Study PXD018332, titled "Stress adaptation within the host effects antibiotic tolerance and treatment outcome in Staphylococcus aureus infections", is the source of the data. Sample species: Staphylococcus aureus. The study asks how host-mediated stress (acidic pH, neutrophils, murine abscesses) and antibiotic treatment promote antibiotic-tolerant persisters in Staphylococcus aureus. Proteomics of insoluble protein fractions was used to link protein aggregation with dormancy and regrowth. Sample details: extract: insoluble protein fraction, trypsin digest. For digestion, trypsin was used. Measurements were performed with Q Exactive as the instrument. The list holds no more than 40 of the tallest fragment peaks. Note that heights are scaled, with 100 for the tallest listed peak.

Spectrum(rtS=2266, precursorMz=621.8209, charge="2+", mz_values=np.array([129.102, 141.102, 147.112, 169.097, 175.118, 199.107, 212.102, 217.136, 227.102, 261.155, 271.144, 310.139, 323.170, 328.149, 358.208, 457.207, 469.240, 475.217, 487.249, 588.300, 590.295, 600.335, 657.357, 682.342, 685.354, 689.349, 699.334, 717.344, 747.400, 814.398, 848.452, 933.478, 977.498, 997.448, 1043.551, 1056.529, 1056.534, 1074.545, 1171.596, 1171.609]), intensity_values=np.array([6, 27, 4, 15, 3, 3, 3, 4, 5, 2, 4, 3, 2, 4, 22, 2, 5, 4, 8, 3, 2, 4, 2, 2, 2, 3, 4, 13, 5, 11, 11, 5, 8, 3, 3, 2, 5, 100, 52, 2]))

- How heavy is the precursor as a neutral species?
  1241.627 Da, obtained as 2 × (m/z − 1.00728).

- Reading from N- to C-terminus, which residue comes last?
  K = lysine.

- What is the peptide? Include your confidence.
  APPETFIEPNK
ID confidence: 99%

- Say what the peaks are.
  147.11 (y1); 261.16 (y2); 358.21 (y3); 487.25 (y4); 600.34 (y5); 747.40 (y6); 848.45 (y7); 977.50 (y8); 1074.55 (y9); 1171.60 (y10); 169.10 (b2); 129.10 (y1-18); 469.24 (y4-18); 1056.53 (y9-18); 141.10 (a2); 199.11 (internal-PE-28); 212.10 (internal-PN); 227.10 (internal-PE); 310.14 (internal-PET-18); 328.15 (internal-PET); 475.22 (internal-PETF); 588.30 (internal-PETFI); 685.35 (internal-PPETFI); 717.34 (internal-PETFIE)

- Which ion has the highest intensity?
  m/z 1074.545, ion y9, the last 9 residues (PETFIEPNK), charge 1+.

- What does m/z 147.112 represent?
  m/z 147.112 = y1; the last residue (K), charge 1+.

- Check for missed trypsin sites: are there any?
  None were missed.